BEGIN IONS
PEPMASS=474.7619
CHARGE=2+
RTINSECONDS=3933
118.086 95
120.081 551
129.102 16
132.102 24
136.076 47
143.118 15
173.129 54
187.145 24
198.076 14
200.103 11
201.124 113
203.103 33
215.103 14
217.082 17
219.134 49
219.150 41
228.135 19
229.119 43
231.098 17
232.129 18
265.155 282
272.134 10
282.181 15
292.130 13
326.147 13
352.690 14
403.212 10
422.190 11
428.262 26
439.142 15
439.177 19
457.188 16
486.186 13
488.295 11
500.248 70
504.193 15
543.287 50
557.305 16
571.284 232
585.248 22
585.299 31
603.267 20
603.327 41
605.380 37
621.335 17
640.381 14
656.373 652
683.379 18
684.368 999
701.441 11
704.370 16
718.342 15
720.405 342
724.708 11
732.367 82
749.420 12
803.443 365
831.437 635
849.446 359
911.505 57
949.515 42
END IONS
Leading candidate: VEDRAIFV
Match confidence: 0.99
Intensity explained: 83%
Protein match: Unconventional myosin-Id (MYO1D, O94832)
Location: 872-879
Neutral mass: 947.509 Da
Order taken from the database: none
Ion assignments:
  118.086 y1
  120.081 Imm-F
  201.124 a2
  229.119 b2
  265.155 y2
  272.134 DR internal
  488.295 RAIF internal
  500.248 b4
  543.287 a5
  571.284 b5
  605.380 y5
  656.373 a6
  684.368 b6
  720.405 y6
  803.443 a7
  831.437 b7
  849.446 y7

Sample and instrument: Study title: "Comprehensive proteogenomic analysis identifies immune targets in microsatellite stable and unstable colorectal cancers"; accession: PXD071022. Sample species: Homo sapiens. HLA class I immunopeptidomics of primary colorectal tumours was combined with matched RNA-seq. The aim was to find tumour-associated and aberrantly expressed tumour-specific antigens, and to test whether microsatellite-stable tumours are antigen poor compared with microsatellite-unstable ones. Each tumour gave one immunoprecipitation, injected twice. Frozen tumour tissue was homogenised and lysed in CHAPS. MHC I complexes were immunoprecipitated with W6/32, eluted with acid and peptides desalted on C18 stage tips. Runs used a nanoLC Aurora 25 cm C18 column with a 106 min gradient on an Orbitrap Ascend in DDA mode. Recorded for this sample: material: primary tumor tissue (large intestine); clinical group: mucinous adenocarcinoma; extract: HLA class I peptides (W6/32 immunoprecipitation). No protease digestion was performed before the peptides were measured. Acquisition was done on Orbitrap Ascend.